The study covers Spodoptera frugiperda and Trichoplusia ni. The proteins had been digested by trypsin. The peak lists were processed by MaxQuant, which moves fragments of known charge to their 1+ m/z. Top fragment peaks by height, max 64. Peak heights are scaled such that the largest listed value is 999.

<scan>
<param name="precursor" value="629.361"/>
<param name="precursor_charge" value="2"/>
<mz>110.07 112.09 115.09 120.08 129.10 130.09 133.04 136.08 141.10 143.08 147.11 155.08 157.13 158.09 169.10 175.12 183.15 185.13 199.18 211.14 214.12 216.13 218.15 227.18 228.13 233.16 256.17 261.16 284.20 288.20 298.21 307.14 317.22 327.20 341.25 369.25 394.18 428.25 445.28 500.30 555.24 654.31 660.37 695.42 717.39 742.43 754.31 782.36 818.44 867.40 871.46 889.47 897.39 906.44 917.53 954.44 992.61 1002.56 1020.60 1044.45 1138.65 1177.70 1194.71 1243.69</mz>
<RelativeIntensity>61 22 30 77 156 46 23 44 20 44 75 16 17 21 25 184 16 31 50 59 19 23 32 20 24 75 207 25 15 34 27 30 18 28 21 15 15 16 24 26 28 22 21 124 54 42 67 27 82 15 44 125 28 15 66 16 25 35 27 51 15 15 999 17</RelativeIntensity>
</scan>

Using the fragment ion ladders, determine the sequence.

Precursor m/z 629.361 at 2+ works out to 1256.707 Da neutral mass.

Take water plus a proton (19.018) as the start and read the y series from the C-terminus:
y1 147.11: +128.09 = K
y2 218.15: +71.04 = A
y3 317.22: +99.07 = V
y4 445.28: +128.06 = Q
y6 660.37: +215.09 = a mass that would fit N + T, or Q + S
y7 717.39: +57.02 = G
y8 818.44: +101.05 = T
y9 889.47: +71.03 = A
y10 1002.56: +113.09 = L/I
Taking the last y ion from MH+ leaves 255.15 = a mass that would fit R + V

In the b series, reading runs from the N-terminus and begins at a proton (1.007):
b2 143.08: +142.07 = perhaps A + A
b3 256.17: +113.09 = L/I
b4 369.25: +113.08 = L/I

These singly charged ions give only part of the sequence: [142.07]LLATG[215.09]QVAK. Leu and Ile weigh the same, so both are written L.

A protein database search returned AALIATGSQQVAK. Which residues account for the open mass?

142.07 Da is AA, whose residues add up to 142.074.
215.09 Da is SQ, whose residues add up to 215.091.
Total: 1256.709 Da calculated, 1256.707 Da from the precursor.

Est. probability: 99%
Assignments:
147.11 y1
218.15 y2
317.22 y3
445.28 y4
660.37 y6
717.39 y7
818.44 y8
889.47 y9
1002.56 y10
143.08 b2
256.17 b3
369.25 b4
129.10 y1-H2O
130.09 y1-NH3
428.25 y4-NH3
871.46 y9-H2O
115.09 a2
341.25 a4